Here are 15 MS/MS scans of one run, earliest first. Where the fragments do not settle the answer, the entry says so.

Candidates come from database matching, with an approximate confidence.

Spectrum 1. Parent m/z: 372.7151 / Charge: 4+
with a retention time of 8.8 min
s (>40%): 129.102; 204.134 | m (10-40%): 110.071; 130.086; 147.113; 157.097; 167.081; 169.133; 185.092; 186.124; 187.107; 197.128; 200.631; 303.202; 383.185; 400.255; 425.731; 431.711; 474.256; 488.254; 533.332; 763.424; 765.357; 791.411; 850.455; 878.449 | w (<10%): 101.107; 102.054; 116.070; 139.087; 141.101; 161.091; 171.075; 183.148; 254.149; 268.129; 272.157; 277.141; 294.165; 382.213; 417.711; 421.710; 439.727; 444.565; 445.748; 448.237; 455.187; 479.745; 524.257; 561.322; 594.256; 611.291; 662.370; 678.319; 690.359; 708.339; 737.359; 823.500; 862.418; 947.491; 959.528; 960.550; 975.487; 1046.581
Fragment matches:
y1 +K	147.11
y2 +G	204.13
y3 +V	303.20
y4 +P	400.26
y4(2+)	200.63
b9(2+)	488.25
y1-H2O	129.10
y1-NH3	130.09
y2-H2O	186.12
y2-NH3	187.11
b9-NH3(2+)	479.75
a2	183.15
internal PVG	254.15
internal HRPG	448.24
internal STEH	455.19
internal TEHR	524.26
internal PSTEHR	708.34
immonium K	101.11
immonium E	102.05
immonium H	110.07
Sequences that fit: {"LPSTEHRPGIPVGK": "90%"}
Molecular formula: C66H110N20O19 | Theoretical neutral mass: 1486.8256 Da

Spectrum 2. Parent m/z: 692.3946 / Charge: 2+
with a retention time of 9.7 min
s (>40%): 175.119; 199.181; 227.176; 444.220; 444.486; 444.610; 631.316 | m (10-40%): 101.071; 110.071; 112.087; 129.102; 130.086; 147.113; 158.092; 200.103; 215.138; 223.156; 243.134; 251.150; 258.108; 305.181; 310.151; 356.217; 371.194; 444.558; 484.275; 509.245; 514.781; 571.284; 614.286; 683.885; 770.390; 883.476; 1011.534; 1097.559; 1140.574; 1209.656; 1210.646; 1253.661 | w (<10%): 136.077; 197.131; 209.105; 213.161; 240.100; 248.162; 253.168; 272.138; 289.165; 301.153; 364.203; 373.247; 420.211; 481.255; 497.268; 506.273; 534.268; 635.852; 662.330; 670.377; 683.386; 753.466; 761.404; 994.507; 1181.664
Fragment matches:
y1 +R	175.12
y2 +N	289.17
y5 +GST	534.27
y6 +P	631.32
y9(2+) +QIR	514.78
y11(2+) +LE	635.85
b2 +IL	227.18
b3 +E	356.22
b4 +Q	484.28
b6 +IR	753.47
b11	1209.66
y1-NH3	158.09
y2-NH3	272.14
y6-NH3	614.29
y7-NH3	770.39
y8-NH3	883.48
y9-NH3	1011.53
y9-NH3(2+)	506.27
y10-NH3	1140.57
y11-NH3	1253.66
a2	199.18
a11	1181.66
p-H2O(2+)	683.39
p-NH3(2+)	683.89
internal LE-CO	215.14
internal EQ-H2O	240.10
internal LE	243.13
internal EQ	258.11
internal LEQ	371.19
immonium Q	101.07
immonium R-NH3	112.09
Sequences that fit: {"ILEQIRPGSTNR": "99%"}
Molecular formula: C58H102N20O19 | Theoretical neutral mass: 1382.7630 Da | Species: Clonorchis sinensis

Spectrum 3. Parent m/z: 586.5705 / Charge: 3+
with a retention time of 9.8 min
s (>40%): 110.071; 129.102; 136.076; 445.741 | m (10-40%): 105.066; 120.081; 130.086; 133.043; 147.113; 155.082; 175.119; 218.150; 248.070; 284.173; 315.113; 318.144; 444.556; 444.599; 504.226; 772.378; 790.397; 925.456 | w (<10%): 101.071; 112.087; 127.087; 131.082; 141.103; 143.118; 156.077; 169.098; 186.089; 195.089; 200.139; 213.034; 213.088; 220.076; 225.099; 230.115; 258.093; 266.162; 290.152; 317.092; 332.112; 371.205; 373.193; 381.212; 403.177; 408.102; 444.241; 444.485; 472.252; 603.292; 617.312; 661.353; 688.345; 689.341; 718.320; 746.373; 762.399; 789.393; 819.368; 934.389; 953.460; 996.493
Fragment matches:
y1 +K	147.11
y2 +H	284.17
y3 +S	371.21
y4 +T	472.25
y5 +M	603.29
y6 +D	718.32
y7 +T	819.37
y8 +D	934.39
b2 +SC(+57.02)	248.07
b3 +C(+57.02)	408.10
y1-H2O	129.10
y1-NH3	130.09
y2-H2O	266.16
a2	220.08
internal C(+57.02)PG	315.11
internal PGY	318.14
internal DTD	332.11
immonium H	110.07
immonium C(cam)	133.04
immonium Y	136.08
Sequences that fit: {"SC(+57.02)C(+57.02)PGYVDTDMTSHK": "99%"}
Molecular formula: C70H108N20O27S3 | Theoretical neutral mass: 1756.6855 Da

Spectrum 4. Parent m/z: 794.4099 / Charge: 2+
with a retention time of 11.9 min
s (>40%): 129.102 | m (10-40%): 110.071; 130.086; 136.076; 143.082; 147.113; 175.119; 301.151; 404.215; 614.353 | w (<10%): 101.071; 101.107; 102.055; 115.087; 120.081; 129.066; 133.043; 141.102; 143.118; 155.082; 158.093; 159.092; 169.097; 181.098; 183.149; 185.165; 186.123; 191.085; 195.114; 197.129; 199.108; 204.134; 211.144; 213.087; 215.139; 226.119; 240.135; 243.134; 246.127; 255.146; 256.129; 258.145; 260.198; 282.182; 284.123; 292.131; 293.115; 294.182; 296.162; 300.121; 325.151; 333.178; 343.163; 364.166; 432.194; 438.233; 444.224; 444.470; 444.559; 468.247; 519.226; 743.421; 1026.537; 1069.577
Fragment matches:
y1 +K	147.11
y3 +GE	333.18
y4 +A	404.22
y6 +PL	614.35
b5	519.23
y1-H2O	129.10
y1-NH3	130.09
y2-H2O	258.15
a2	191.09
internal PAS	256.13
internal PLA	282.18
internal DPA	284.12
internal KGD	301.15
internal PASS	343.16
internal MKGD	432.19
internal PLAGE	468.25
immonium K	101.11
immonium E	102.06
Sequences that fit: {"SMKGDPASSIPLAGEK": "80%"}

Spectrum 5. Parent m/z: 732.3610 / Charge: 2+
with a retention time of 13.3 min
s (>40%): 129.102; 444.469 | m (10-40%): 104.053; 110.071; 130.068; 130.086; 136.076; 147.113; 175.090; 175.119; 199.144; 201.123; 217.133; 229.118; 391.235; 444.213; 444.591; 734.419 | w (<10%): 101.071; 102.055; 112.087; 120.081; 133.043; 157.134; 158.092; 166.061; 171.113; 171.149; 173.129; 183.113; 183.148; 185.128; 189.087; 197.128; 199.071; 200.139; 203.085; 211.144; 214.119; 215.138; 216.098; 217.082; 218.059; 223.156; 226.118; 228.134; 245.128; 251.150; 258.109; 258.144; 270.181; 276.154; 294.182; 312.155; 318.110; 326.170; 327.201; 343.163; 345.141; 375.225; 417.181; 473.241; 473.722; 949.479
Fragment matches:
y1 +K	147.11
y2 +E	276.15
y3 +V	375.23
b2 +MA	203.09
b3 +D	318.11
y1-H2O	129.10
y1-NH3	130.09
y2-H2O	258.14
a2	175.09
immonium Q	101.07
immonium E	102.06
immonium M	104.05
Sequences that fit: {"MADTSQEVNLVEK": "70%"}

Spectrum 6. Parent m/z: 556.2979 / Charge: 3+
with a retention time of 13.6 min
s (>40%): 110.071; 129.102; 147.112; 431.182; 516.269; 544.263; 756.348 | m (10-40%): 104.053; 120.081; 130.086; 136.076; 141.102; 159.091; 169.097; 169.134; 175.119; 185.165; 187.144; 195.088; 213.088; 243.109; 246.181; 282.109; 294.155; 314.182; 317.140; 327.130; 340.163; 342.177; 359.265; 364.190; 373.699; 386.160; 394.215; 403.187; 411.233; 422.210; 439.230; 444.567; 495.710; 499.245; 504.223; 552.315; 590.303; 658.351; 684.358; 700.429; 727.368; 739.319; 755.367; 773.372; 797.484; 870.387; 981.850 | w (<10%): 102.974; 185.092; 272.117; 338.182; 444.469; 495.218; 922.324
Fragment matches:
y1 +K	147.11
y2 +V	246.18
y3 +L	359.27
y7	700.43
y8 +P	797.48
b2 +RC(+57.02)	317.14
b3 +N	431.18
b4 +L	544.26
b6 +PD	756.35
b7 +N	870.39
y1-H2O	129.10
y1-NH3	130.09
b6-NH3	739.32
b9-NH3(2+)	504.22
a3	403.19
a4	516.27
internal GAN	243.11
internal PDN	327.13
internal NPGA	340.16
internal GANV	342.18
internal PGANV	439.23
internal PGANVL	552.32
Sequences that fit: {"RC(+57.02)NLPDNPGANVLVK": "99%"}
Molecular formula: C70H119N23O22S | Theoretical neutral mass: 1665.8621 Da | Species: Clonorchis sinensis

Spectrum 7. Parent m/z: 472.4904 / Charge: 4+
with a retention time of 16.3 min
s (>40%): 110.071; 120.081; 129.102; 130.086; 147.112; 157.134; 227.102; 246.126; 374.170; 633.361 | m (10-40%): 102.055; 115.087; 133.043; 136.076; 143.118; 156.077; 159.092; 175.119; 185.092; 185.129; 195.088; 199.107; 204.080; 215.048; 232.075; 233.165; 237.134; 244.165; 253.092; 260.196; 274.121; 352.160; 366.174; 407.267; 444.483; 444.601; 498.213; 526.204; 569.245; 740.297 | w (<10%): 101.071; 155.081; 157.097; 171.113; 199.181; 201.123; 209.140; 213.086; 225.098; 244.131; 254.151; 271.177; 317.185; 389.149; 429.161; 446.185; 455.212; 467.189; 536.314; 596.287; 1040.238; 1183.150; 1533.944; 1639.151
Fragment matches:
y1 +K	147.11
y2 +L	260.20
y3 +F	407.27
y4 +E	536.31
y5 +P	633.36
y5(2+)	317.19
b2 +LA	185.13
y1-H2O	129.10
y1-NH3	130.09
a2	157.13
internal DHV	352.16
internal PEF	374.17
internal C(+57.02)LD	389.15
internal SDPE	429.16
internal DKSD	446.19
internal DHVD	467.19
immonium E	102.06
immonium H	110.07
immonium F	120.08
immonium C(cam)	133.04
Sequences that fit: {"LAC(+57.02)LDHVDKSDPEFLK": "90%"}
Molecular formula: C83H131N21O27S | Theoretical neutral mass: 1885.9244 Da

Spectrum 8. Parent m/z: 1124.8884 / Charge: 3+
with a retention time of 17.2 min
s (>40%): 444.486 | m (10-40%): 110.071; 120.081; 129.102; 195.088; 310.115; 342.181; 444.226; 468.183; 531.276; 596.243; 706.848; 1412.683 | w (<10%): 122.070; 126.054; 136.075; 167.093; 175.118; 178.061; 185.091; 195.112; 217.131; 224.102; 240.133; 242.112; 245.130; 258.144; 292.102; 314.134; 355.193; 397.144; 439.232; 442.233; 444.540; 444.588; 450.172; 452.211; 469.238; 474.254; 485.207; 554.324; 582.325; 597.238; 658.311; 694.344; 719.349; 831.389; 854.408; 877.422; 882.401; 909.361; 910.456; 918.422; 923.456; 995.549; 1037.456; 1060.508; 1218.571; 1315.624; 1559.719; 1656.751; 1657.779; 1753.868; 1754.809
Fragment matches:
y4	474.25
y5 +G	531.28
y6 +Y	694.34
y7 +H	831.39
y8 +S	918.42
y11 +TAQ	1218.57
y12 +P	1315.62
y12(2+)	658.31
y13 +P	1412.68
y13(2+)	706.85
y14 +F	1559.72
y16 +PP	1753.87
y16(2+)	877.42
y31(2+)	1657.78
b2 +GH	195.09
b3 +D	310.12
b4 +S	397.14
b5 +A	468.18
b6 +Q	596.24
b9 +PSE	909.36
b10 +K	1037.46
y1-H2O	129.10
y2-H2O	258.14
b3-H2O	292.10
b5-H2O	450.17
a2	167.09
internal PS	185.09
internal PP	195.11
internal PF-CO	217.13
internal PGS-H2O	224.10
internal PGS	242.11
internal PF	245.13
internal PSE	314.13
internal PPF	342.18
internal PPFP	439.23
internal PGSIN	469.24
internal PGSINI	582.33
immonium H	110.07
immonium F	120.08
immonium Y	136.08
Sequences that fit: {"GHDSAQPSEKPGSINIPPFPPTAQSHYGPTEK at M+1": "70%", "GHDSAQPSEKPGSIN(+0.98)IPPFPPTAQSHYGPTEK": "30%"}
Either deamidation, or the instrument picked a heavier isotope.

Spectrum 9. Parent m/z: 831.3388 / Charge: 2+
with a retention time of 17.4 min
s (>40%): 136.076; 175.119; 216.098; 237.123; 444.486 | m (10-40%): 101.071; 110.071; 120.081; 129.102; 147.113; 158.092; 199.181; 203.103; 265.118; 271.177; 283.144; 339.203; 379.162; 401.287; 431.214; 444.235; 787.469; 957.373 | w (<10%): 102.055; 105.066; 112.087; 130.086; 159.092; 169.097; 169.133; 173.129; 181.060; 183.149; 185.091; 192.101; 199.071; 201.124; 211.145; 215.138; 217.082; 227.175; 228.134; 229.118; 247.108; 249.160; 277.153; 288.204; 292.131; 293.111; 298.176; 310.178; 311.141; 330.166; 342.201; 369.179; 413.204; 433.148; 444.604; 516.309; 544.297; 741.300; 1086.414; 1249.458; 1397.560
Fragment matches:
y1 +R	175.12
y5	741.30
y7 +SE	957.37
y8 +E	1086.41
b2 +TY	265.12
y1-NH3	158.09
y3-NH3	433.15
b2-H2O	247.11
a2	237.12
immonium Q	101.07
immonium E	102.06
immonium R-NH3	112.09
immonium F	120.08
immonium Y	136.08
Sequences that fit: {"TYFYESEYQC(+57.02)DR at M+1": "99%"}
Molecular formula: C73H97N17O26S | Theoretical neutral mass: 1659.6511 Da

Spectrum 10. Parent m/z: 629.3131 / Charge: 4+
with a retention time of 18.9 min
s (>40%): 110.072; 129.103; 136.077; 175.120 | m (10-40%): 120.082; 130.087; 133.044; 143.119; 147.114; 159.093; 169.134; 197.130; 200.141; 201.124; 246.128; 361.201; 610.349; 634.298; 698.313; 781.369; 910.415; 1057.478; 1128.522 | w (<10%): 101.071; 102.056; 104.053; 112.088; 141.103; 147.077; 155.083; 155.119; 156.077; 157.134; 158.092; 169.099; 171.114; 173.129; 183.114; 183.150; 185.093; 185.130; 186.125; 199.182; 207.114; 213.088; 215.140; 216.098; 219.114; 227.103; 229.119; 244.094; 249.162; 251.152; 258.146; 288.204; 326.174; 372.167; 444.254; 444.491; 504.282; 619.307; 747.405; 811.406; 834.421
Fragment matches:
y1 +R	175.12
y4 +TVE	504.28
y5 +D	619.31
y6 +K	747.41
b3 +YAH	372.17
y1-NH3	158.09
a2	207.11
immonium E	102.06
immonium H	110.07
immonium R-NH3	112.09
immonium C(cam)	133.04
immonium Y	136.08
Sequences that fit: {"YAHLHTAC(+57.02)IPVTEC(+57.02)LKDTVER at M+1": "75%"}

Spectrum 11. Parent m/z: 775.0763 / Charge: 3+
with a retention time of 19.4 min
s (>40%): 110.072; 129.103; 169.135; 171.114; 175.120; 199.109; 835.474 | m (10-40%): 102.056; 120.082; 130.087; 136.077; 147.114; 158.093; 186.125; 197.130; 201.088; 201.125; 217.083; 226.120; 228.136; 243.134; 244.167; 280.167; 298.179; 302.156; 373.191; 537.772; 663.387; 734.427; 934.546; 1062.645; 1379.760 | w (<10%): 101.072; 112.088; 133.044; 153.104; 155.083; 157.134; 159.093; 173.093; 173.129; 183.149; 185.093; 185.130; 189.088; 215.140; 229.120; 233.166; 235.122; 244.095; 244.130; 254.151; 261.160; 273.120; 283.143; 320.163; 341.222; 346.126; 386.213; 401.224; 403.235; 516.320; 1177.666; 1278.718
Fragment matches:
y1 +R	175.12
y3 +VE	403.24
y4 +I	516.32
y5 +F	663.39
y6 +A	734.43
y7 +T	835.47
y8 +V	934.55
y9 +K	1062.65
y10 +D	1177.67
y11 +T	1278.72
y12 +T	1379.76
b2 +TP	199.11
b3 +V	298.18
y1-NH3	158.09
y3-NH3	386.21
b3-H2O	280.17
a2	171.11
internal TAF	320.16
internal TDE	346.13
immonium E	102.06
immonium R-NH3	112.09
immonium F	120.08
Sequences that fit: {"TPVTDEDGKTTDKVTAFIVER at M+1": "99%"}
Molecular formula: C100H164N26O37 | Theoretical neutral mass: 2321.1751 Da

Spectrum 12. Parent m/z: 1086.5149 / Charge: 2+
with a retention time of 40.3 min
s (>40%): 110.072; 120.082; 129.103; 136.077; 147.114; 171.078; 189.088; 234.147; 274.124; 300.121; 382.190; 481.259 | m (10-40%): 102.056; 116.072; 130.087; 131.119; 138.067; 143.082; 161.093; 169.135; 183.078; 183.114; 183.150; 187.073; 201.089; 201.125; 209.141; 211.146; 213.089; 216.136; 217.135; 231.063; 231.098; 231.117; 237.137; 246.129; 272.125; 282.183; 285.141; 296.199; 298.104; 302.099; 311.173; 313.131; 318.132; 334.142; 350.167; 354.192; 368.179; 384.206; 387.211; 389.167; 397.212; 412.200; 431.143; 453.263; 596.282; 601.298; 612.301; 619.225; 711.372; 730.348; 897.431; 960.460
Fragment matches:
y1 +K	147.11
y2 +S	234.15
y3 +Y	397.21
y5 +GF	601.30
y6 +E	730.35
y8 +MV	960.46
b2 +ST	189.09
b3 +E	318.13
b4 +A	389.17
b6 +DD	619.23
y1-H2O	129.10
y1-NH3	130.09
y2-H2O	216.14
b2-H2O	171.08
b3-H2O	300.12
a2	161.09
internal EA-H2O	183.08
internal IP-CO	183.15
internal AD	187.07
internal EA	201.09
internal HV-CO	209.14
internal IP	211.15
internal TE-H2O	213.09
internal DD	231.06
internal TE	231.10
internal VM	231.12
internal HV	237.14
internal ADD	302.10
internal EGF	334.14
internal HVM	368.18
internal PFH	382.19
internal FHV	384.21
internal EADD	431.14
internal PFHV	481.26
internal PFHVM	612.30
internal PFHVMV	711.37
immonium E	102.06
immonium H	110.07
immonium F	120.08
immonium Y	136.08
Sequences that fit: {"STEADDIPFHVMVEGFYSK": "99%"}
Molecular formula: C98H142N22O32S | Theoretical neutral mass: 2170.9881 Da

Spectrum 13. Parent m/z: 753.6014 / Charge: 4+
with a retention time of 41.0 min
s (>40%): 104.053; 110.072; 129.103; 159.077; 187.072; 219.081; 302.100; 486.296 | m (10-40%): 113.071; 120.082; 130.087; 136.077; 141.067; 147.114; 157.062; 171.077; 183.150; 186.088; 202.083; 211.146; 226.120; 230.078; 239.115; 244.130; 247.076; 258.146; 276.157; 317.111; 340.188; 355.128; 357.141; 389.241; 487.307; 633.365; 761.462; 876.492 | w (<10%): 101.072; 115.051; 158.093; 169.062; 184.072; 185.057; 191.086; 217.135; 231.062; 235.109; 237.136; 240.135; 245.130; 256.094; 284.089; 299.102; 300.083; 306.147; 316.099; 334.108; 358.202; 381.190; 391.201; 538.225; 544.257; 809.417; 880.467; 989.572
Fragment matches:
y1 +K	147.11
y2 +E	276.16
y3 +L	389.24
y4 +P	486.30
y5 +F	633.37
y6 +K	761.46
y7 +D	876.49
y8 +L	989.57
b2 +N(+0.98)A	187.07
b3 +D	302.10
y1-H2O	129.10
y1-NH3	130.09
y2-H2O	258.15
b2-H2O	169.06
b3-H2O	284.09
a2	159.08
internal PL-CO	183.15
internal SN-H2O	184.07
internal MS-CO	191.09
internal SN	202.08
internal PL	211.15
internal FP-CO	217.14
internal MS	219.08
internal ND	230.08
internal DD	231.06
internal AY	235.11
internal VH	237.14
internal HT	239.12
internal DK	244.13
internal FP	245.13
internal DM	247.08
internal SND-H2O	299.10
internal AAY	306.15
internal DMS-H2O	316.10
internal SND	317.11
internal DMS	334.11
internal PLE	340.19
internal HTAA	381.19
internal DKF	391.20
immonium Q	101.07
immonium M	104.05
immonium H	110.07
immonium F	120.08
immonium Y	136.08
Sequences that fit: {"N(+0.98)ADMSNDMQDDAVHTAAYALDKFPLEK": "85%"}
Molecular formula: C128H195N33O47S2 | Theoretical neutral mass: 3010.3325 Da | Species: Clonorchis sinensis

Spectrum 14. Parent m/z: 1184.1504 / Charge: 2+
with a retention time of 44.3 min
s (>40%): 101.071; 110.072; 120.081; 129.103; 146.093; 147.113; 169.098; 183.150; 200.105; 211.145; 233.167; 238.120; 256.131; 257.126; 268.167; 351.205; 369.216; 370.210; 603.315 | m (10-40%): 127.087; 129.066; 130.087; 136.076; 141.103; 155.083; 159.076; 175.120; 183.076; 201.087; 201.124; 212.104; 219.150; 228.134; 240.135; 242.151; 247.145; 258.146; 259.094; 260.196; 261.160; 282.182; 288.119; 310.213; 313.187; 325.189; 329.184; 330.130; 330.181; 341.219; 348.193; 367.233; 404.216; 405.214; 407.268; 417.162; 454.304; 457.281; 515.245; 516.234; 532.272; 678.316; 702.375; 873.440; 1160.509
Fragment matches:
y1 +K	147.11
y4 +GAE	404.22
y5 +Q	532.27
y6 +A	603.32
y7 +V	702.38
y9 +GN	873.44
y12 +N(+0.98)GD	1160.51
b2 +LP	211.15
b3 +A	282.18
b4 +S	369.22
y1-H2O	129.10
y1-NH3	130.09
y2-H2O	258.15
y3-H2O	329.18
y5-NH3	515.25
y14-NH3(2+)	678.32
b4-H2O	351.21
a2	183.15
a4	341.22
internal PAS-H2O	238.12
internal PAS	256.13
internal AQG	257.13
internal IGP	268.17
internal PLV	310.21
internal GPLV	367.23
internal PLVF	457.28
immonium Q	101.07
immonium F	120.08
Sequences that fit: {"LPASIGPLVFVIN(+0.98)GDGNVAQGAEK": "75%", "LPASIGPLVFVINGDGNVAQGAEK at M+1": "15%"}
Either deamidation, or the instrument picked a heavier isotope.
Species: Clonorchis sinensis

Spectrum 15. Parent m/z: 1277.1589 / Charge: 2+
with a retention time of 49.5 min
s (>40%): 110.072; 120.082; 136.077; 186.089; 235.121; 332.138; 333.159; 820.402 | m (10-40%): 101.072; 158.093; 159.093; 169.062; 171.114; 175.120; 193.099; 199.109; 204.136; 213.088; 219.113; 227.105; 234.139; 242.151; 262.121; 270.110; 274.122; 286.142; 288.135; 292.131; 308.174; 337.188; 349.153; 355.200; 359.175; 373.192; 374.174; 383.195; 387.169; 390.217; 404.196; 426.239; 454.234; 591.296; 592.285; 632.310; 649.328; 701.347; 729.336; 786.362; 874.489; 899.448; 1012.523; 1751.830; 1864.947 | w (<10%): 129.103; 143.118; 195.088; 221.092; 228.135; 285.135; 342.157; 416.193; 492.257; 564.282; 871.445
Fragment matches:
y2 +GK	204.14
y3 +W	390.22
y5 +SN	591.30
y8 +GLI	874.49
b2 +AN	186.09
b3 +F	333.16
b4 +A	404.20
y1-H2O	129.10
y3-NH3	373.19
b2-NH3	169.06
b4-NH3	387.17
a2	158.09
internal AVG	228.14
internal HGL	308.17
internal FHG	342.16
internal GYQ	349.15
internal PEF	374.17
internal QVPE	454.23
internal PEFAF	592.29
immonium Q	101.07
immonium H	110.07
immonium F	120.08
immonium Y	136.08
immonium W	159.09
Sequences that fit: {"ANFAVGYQVPEFAFHGLISNWGK at M+1": "70%"}

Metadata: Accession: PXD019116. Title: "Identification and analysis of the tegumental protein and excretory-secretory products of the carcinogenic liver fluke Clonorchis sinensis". Species in the dataset: Rattus norvegicus and Clonorchis sinensis. Sample details: time: adult stage. The digesting enzyme was trypsin. Instrument for these spectra: LTQ Orbitrap Elite.